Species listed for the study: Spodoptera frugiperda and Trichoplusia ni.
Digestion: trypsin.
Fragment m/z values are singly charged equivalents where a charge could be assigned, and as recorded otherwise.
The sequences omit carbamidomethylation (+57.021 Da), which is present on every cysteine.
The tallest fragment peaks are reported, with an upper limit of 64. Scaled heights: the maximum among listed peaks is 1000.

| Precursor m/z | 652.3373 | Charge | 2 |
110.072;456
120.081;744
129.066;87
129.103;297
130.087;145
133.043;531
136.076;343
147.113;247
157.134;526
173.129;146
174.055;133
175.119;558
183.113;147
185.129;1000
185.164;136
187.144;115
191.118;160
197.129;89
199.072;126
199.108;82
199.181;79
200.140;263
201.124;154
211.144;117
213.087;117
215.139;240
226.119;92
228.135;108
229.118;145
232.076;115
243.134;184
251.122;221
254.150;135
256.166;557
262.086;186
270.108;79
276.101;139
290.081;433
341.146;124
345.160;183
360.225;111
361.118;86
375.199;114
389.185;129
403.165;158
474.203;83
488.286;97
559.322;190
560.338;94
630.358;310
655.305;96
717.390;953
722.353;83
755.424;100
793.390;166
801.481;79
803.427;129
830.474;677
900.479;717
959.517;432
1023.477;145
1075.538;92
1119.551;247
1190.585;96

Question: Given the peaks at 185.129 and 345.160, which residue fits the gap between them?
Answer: A residue mass of 160.031, that of cysteine (C) with carbamidomethylation, matches the observed gap of 160.031.

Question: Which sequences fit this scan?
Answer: LACELSAALAER
Estimated confidence: very strong
Alternatives: none

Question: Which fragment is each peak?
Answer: b2 185.129 | y7 717.390 | y8 830.474 | y1 175.119 | internal-AAL 256.166 | immonium C(cam) 133.043 | a2 157.134 | y9 959.517 | y6 630.358 | y10 1119.551 | y5 559.322 | b3 345.160 | internal-CEL 403.165 | y3 375.199 | y4 488.286 | y11 1190.585 | internal-ACE 361.118 | b4 474.203

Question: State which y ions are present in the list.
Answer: y1, y3, y4, y5, y6, y7, y8, y9, y10 and y11.

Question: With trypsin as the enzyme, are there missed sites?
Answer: None.